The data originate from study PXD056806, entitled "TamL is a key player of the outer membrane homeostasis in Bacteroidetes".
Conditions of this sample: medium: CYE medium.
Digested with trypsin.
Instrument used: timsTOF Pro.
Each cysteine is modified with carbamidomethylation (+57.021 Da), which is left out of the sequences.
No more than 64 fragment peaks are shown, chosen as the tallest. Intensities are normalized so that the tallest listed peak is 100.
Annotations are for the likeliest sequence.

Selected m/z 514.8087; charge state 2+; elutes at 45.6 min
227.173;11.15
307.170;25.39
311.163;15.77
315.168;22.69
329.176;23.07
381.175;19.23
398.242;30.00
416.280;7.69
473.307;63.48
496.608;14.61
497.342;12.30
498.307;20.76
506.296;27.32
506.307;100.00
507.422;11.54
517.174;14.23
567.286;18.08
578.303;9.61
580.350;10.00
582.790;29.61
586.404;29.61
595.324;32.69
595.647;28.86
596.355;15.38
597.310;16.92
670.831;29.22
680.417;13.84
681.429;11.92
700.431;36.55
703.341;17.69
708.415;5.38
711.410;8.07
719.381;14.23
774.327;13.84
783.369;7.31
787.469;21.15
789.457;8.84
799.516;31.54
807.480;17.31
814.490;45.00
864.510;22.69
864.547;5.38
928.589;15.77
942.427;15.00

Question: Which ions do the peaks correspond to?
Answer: y5 = 473.307, y7 = 700.431, b6-H2O = 595.324, y8 = 799.516, y6 = 586.404, precursor-NH3++ = 506.296, b3 = 329.176, internal TVN = 315.168, b9-H2O = 864.510, b8-H2O = 807.480, y4 = 416.280, b7-H2O = 708.415

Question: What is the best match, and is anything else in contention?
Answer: QTVNIGLVGK
Chance of being right: 99%

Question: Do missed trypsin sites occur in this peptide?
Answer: No, none.